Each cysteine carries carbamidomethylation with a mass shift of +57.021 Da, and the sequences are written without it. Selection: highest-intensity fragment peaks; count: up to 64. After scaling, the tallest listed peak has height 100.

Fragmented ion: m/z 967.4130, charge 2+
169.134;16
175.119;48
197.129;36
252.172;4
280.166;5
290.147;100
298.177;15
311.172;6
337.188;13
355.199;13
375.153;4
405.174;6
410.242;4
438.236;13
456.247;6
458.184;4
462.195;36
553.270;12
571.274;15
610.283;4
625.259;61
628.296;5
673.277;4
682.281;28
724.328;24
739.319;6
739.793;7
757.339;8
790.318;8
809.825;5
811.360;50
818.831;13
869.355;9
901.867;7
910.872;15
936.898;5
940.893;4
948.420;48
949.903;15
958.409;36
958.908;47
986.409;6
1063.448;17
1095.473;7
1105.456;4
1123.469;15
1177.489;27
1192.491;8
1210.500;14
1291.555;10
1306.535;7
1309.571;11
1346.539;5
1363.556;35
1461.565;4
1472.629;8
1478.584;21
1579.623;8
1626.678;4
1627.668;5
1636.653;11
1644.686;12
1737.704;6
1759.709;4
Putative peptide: unknown
Neutral mass: 1932.811 Da

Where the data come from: Organism: Bombyx mori. Experimental condition: material: whole animal; time: pupa, day 3 post-pupation; stage: pupa. Proteolysis was carried out with trypsin. Instrument used: Orbitrap Exploris 480. Fragmentation used: HCD.